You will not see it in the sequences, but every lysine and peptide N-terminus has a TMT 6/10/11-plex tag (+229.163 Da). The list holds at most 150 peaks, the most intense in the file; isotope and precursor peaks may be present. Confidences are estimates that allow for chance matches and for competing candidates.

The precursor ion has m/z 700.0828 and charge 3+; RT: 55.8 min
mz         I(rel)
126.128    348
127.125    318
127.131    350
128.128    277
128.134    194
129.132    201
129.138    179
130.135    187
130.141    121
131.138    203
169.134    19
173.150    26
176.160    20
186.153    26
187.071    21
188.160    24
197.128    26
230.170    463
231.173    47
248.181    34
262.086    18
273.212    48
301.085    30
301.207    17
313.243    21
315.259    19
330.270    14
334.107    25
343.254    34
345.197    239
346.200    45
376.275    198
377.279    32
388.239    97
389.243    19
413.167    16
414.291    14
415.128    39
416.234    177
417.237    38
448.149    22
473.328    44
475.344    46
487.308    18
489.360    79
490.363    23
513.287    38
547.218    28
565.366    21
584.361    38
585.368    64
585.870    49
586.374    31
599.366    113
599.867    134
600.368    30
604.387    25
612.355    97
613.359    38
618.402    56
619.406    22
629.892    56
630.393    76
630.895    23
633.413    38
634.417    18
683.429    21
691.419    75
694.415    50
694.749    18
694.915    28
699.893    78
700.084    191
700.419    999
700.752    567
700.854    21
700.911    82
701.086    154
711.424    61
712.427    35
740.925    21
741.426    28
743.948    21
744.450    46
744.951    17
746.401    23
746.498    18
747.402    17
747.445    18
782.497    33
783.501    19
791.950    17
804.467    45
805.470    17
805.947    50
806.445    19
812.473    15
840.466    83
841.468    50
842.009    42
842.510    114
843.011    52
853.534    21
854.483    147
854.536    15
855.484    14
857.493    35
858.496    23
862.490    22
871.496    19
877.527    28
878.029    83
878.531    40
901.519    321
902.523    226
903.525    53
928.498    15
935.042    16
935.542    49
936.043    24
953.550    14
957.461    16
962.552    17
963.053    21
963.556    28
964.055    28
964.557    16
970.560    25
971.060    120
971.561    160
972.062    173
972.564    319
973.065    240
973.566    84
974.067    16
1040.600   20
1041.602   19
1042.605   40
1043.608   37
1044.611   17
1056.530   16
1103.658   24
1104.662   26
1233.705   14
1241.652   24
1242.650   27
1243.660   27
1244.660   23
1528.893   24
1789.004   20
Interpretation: DAPVVEKPGEELK
Match probability: 0.99
PTMs: only the fixed ones
Molecular formula: C86[13C]12H163N18[15N]3O28
Error: -1.2 ppm
Intensity explained: 53%
Cleavages seen: 12 of 12
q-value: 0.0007
Source protein: LD08826p (Dmel\CG12935, Q7JW07)
Observed mass: 2097.227 Da
Assigned peaks: reporter ion = 126.13, reporter ion = 127.13, reporter ion = 127.13, reporter ion = 128.13, reporter ion = 128.13, reporter ion = 129.13, reporter ion = 129.14, reporter ion = 130.14, reporter ion = 130.14, reporter ion = 131.14, tag ion = 230.17, tag ion 13C = 231.17, b1 = 345.20, b1 13C = 346.20, y1 = 376.28, y1 13C = 377.28, a2 = 388.24, a2 13C = 389.24, int PGEE = 413.17, b2 = 416.23, b2 13C = 417.24, y2 = 489.36, y2 13C = 490.36, b3 = 513.29, a4 = 584.36, int VEK = 586.37, b7++ = 599.37, b7++ 13C = 599.87, b7++ 13C2 = 600.37, b4 = 612.36, b4 13C = 613.36, y3 = 618.40, y3 13C = 619.41, y7++ = 629.89, y7++ 13C = 630.39, y7++ 13C2 = 630.90, a5 = 683.43, y8++ = 694.42, y8++ 13C = 694.92, prec+++ = 700.08, b5 = 711.42, b5 13C = 712.43, b10++ = 740.93, b10++ 13C = 741.43, y9++ = 743.95, y4 = 747.45, int PVVEK = 782.50, int PVVEK 13C = 783.50, y5 = 804.47, y5 13C = 805.47, a6 = 812.47, b6 = 840.47, b6 13C = 841.47, y11++ = 842.01, y12++ = 877.53, y6 = 901.52, y6 13C = 902.52, y6 13C2 = 903.53

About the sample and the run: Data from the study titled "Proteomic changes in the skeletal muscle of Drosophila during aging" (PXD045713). This one is from Drosophila melanogaster. The sample: run type: fraction series; strain: w1118; material: thorax (skeletal muscle), male; mixed conditions: age 1 week and 8 weeks; fraction: 7. Enzyme: trypsin. Instrument = Orbitrap Fusion; fragmentation = HCD.